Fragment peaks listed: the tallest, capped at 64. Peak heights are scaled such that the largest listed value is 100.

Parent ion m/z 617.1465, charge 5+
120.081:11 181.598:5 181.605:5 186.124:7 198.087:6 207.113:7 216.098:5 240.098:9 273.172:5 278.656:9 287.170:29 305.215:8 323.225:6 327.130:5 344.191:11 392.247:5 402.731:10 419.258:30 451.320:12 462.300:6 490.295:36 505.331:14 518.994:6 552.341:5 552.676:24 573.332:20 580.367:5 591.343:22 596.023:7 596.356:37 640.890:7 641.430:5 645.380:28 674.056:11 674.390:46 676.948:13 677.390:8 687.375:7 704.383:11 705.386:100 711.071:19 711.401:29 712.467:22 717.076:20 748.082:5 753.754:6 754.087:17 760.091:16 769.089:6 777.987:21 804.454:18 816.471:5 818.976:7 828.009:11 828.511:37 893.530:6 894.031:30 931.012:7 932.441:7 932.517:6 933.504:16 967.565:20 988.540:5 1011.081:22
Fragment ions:
- 641.43: y5++
- 676.95: y6++
- 712.47: y7++
- 777.99: y8++
- 518.99: y8+++
- 828.51: y9++
- 552.68: y9+++
- 894.03: y10++
- 596.36: y10+++
- 967.57: y11++
- 645.38: y11+++
- 1011.08: y12++
- 674.39: y12+++
- 717.08: y13+++
- 760.09: y14+++
- 419.26: b1+
- 490.30: b2+
- 591.34: b3+
- 705.39: b4+
- 804.45: b5+
- 933.50: b6+
- 573.33: b3-H2O+
- 687.38: b4-H2O+
- 462.30: a2+
- 677.39: a4+
- 198.09: internal-TN-H2O
- 216.10: internal-TN
- 120.08: imm(F)
- 305.22: cleaved tag
Call: (+304.21)-NATNVEQSFMTMAAEIK(+304.21)K(+304.21)R, probability 0.99
Mods: a TMTpro tag on the N-terminus, a TMTpro tag on K17 and a TMTpro tag on K18 | Chemical formula: C115[13C]21H228N30[15N]6O39S2 | Calculated monoisotopic mass: 3080.6932 Da | Precursor mass error: +0.9 ppm | Bond coverage: 14 of 18 | Source protein: Ras-related protein Rab-1A (Rab1a, P62821) | Position in protein: 157-175 | Measured neutral mass: 3080.696 Da | Order not shown by the fragments: E15-R19

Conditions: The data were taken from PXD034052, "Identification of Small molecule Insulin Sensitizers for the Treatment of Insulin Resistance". Species sampled: Mus musculus. The digest was prepared with trypsin. The mass spectrometer used was Orbitrap Eclipse, with HCD as the fragmentation method.